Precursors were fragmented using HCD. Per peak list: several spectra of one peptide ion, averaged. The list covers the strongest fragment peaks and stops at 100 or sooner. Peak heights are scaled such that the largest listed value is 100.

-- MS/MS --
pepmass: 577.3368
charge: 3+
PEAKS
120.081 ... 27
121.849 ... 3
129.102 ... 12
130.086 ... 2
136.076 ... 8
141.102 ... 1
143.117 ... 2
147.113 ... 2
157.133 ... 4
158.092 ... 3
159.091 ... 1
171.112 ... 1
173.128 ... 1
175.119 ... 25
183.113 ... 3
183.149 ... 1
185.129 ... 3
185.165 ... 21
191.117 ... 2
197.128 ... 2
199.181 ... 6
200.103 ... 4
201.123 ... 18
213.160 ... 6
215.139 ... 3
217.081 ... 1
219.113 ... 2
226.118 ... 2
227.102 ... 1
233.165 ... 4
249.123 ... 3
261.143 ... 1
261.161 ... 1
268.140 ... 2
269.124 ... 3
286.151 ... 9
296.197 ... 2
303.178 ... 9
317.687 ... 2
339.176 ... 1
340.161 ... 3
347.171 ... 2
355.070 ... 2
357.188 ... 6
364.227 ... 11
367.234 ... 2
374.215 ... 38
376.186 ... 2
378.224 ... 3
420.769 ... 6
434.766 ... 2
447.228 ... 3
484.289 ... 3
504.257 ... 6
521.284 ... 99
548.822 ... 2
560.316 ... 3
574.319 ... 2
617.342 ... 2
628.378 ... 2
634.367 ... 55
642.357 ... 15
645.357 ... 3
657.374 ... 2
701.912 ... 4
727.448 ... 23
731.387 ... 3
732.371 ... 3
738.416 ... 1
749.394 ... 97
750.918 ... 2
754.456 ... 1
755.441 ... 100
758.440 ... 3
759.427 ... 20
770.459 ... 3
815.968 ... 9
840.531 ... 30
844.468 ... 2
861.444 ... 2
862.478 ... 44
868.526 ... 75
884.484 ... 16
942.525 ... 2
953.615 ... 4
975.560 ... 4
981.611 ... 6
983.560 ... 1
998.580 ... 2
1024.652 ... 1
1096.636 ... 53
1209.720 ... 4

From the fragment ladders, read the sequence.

The uncharged mass of the precursor at m/z 577.3368 (3+) is 1728.989 Da.

Series: y; read from: C-terminus; start: water plus a proton (19.018):
y1 175.119: +156.101 = R
y2 303.178: +128.059 = Q
y3 374.215: +71.037 = A
y4 521.284: +147.069 = F
y5 634.367: +113.083 = L/I
y6 749.394: +115.027 = D
y7 862.478: +113.084 = L/I
y8 975.560: +113.082 = L/I
Going from the last y ion to the whole peptide (MH+): 754.44 = an unread stretch

b-ion ladder, read starting at the N-terminus, from a single proton (1.007):
b2 213.160: +212.153 = a gap consistent with L/I + V
b4 484.289: +271.129 = a gap consistent with D + R
b6 642.357: +158.068 = a gap consistent with A + S, or G + T
b7 755.441: +113.084 = L/I
b8 868.526: +113.085 = L/I
b9 981.611: +113.085 = L/I
b10 1096.636: +115.025 = D
b11 1209.720: +113.084 = L/I

Together the steps give {212.153}{271.129}{158.068}LLLDLFAQR, with each open stretch written as its mass. L stands for leucine or isoleucine, which have the same mass.

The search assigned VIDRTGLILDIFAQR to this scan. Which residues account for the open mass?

- VI: calculated 212.152, observed 212.153
- DR: calculated 271.128, observed 271.129
- TG: calculated 158.069, observed 158.068
Its calculated mass is 1728.989 Da, and the precursor gives 1728.989.

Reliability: confident, 99%
Fragment annotation:
175.119	y1 +R
303.178	y2 +Q
374.215	y3 +A
521.284	y4 +F
261.143	y4++
634.367	y5 +I
317.687	y5++
749.394	y6 +D
862.478	y7 +L
975.560	y8 +I
701.912	y12++
759.427	y13++ +D
815.968	y14++ +I
213.160	b2 +VI
484.289	b4 +DR
642.357	b6 +TG
755.441	b7 +L
378.224	b7++
868.526	b8 +I
434.766	b8++
981.611	b9 +L
1096.636	b10 +D
548.822	b10++
1209.720	b11 +I
158.092	y1-NH3
286.151	y2-NH3
357.188	y3-NH3
504.257	y4-NH3
617.342	y5-NH3
731.387	y6-H2O
732.371	y6-NH3
844.468	y7-H2O
750.918	y13-NH3++
738.416	b7-NH3
185.165	a2
727.448	a7
840.531	a8
953.615	a9
143.117	GL-CO internal
171.112	GL internal
191.117	FA-CO internal
200.103	AQ internal
219.113	FA internal
233.165	IF-CO internal
261.161	IF internal
347.171	FAQ internal
376.186	DIF internal
447.228	DIFA internal
120.081	immonium F